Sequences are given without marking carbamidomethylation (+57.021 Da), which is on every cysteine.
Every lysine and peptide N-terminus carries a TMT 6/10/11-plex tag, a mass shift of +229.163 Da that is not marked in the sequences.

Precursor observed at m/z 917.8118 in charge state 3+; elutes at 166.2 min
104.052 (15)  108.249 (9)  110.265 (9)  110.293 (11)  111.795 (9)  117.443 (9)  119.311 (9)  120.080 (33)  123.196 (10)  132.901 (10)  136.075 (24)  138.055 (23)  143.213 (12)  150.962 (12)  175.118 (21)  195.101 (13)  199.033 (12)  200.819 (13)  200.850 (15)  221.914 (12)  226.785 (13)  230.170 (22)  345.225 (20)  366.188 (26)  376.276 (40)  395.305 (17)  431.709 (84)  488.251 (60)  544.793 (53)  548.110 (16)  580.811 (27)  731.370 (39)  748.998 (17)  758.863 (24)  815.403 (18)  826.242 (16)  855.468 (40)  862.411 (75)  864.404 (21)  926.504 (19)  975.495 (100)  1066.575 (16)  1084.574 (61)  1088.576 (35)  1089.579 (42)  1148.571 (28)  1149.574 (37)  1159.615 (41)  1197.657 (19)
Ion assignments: 175.118 -> y1 | 345.225 -> y3 | 1148.571 -> y11 | 731.370 -> b4 | 862.411 -> b5 | 975.495 -> b6 | 1088.576 -> b7 | 1159.615 -> b8 | 855.468 -> y8-CH4SO | 926.504 -> y9-CH4SO | 1084.574 -> y11-CH4SO | 1197.657 -> y12-CH4SO | 104.052 -> imm(M) | 230.170 -> tag ion | 1089.579 -> b7 iso1 | 1149.574 -> y11 iso1
Hits:
* ICNNMLLAISMIGTAEAM(+15.99)NLGIR (very likely)
PTMs: oxidation on M18
Precursor mass error: -0.7 ppm
Share of listed intensity explained: 47%
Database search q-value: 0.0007
Organism: Felis catus
Observed mass: 2750.414 Da

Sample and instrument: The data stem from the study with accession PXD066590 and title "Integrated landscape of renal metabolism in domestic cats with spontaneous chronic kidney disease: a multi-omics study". The sample derives from Felis catus. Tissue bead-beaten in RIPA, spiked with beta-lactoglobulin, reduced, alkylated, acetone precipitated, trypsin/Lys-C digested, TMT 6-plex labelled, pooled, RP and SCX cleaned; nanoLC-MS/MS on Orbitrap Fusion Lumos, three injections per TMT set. Conditions of this sample: material: kidney medulla. Enzyme: trypsin. Data acquired on Orbitrap Fusion Lumos.